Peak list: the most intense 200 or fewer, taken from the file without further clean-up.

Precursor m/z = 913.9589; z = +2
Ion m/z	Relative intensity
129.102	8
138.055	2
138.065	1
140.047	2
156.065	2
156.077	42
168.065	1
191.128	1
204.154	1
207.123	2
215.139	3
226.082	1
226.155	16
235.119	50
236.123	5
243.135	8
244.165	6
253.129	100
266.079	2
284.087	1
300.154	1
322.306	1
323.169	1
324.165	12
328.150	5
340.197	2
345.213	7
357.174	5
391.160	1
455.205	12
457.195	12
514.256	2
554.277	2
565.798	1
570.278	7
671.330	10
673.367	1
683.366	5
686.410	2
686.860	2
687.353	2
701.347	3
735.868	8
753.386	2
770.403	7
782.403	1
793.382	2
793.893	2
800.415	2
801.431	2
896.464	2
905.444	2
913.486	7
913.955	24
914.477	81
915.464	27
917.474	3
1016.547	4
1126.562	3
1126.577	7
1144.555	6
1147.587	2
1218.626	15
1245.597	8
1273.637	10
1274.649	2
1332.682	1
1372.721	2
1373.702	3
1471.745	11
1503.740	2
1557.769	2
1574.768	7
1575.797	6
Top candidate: IENPKTSQEVFVMAPH (99%)
Elemental formula: C81H127N21O25S
Mass error: -0.0 ppm
Intensity explained: 59%
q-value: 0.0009
From protein: Vitellogenin (NEMVEDRAFT_v1g205229, A7S177)
Residues: 1009-1024
Taxon: Nematostella vectensis
Measured neutral mass: 1825.903 Da
Termini: one end was not made by the enzyme
Residues the ladder does not order: I1-E2, Q8-E9
Peak annotations: y1-H2O 138.065, y1 156.077, a2 215.139, int(PK) 226.155, y2-H2O 235.119, y2-H2O isotope 236.123, b2 243.135, y2 253.129, y3 324.165, int(NPK) 340.197, b3 357.174, y4 455.205, b9^2 514.256, y5 554.277, b6 683.366, b12^2 686.860, y12^2 687.353, y6 701.347, y13^2 735.868, b7-NH3 753.386, b7 770.403, y7 800.415, prec-NH3^2 905.444, prec^2 913.955, b10 1126.577, y10 1144.555, y11 1245.597, b11 1273.637, b11 isotope 1274.649, b12 1372.721, y12 1373.702, b13 1503.740, b14-NH3 1557.769, b14 1574.768

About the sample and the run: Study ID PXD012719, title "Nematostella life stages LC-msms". The sample is from Nematostella vectensis. The proteins were cleaved with trypsin. Spectra from Q Exactive. These are deconvoluted peaks, so an ion of higher charge, the precursor included, can appear at its 1+ m/z.